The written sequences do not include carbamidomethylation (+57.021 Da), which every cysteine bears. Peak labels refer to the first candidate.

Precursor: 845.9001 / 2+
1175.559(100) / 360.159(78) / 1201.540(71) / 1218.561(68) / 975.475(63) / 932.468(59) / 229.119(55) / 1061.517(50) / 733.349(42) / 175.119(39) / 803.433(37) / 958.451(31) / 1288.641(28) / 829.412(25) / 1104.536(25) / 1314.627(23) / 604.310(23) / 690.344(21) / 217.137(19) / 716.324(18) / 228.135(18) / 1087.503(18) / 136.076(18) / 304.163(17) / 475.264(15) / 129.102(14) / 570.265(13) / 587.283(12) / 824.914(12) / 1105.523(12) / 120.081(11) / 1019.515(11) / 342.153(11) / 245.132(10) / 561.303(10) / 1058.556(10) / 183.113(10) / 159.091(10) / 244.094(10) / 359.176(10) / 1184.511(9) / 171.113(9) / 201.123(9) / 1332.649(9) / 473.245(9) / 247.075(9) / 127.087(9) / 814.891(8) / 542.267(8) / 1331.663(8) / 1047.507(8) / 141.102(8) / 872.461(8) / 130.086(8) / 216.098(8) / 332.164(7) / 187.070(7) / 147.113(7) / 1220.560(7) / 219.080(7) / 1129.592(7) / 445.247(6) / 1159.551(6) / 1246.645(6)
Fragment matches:
360.159  b3
1201.540  y9-NH3
1218.561  y9
975.475  y7
229.119  b2
733.349  y5
175.119  y1
958.451  b8
829.412  y6-NH3
1104.536  y8
1314.627  y10-NH3
604.310  y4
217.137  internal-ML-CO
716.324  b6
228.135  internal-LN
1087.503  b9
304.163  y2
475.264  y3
570.265  b5-NH3
587.283  b5
342.153  b3-H2O
245.132  internal-ML
244.094  internal-NE
359.176  internal-MLN
201.123  a2
473.245  b4
247.075  internal-DM
1331.663  y10
216.098  internal-NE-CO
332.164  a3
219.080  internal-DM-CO
445.247  a4
Potential peptides:
* LDMLNEELEEK[+43.0058]ER (highly likely)
Molecular formula: C69H115N19O28S; Precursor mass error: -1.4 ppm; Bonds covered: 10 of 12; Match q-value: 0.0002; Source protein: Chaperone protein ClpB (clpB, A0A7H8UE04); Location: 441-453; Order taken from the database: L1-D2, E7-L8

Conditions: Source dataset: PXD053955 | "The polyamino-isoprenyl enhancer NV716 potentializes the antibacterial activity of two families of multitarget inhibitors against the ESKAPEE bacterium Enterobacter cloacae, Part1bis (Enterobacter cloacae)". The analysed material came from Enterobacter cloacae. Digest: trypsin. The mass spectrometer was Q Exactive Plus. Fragments with a clear isotope pattern were recalculated as singly charged ions.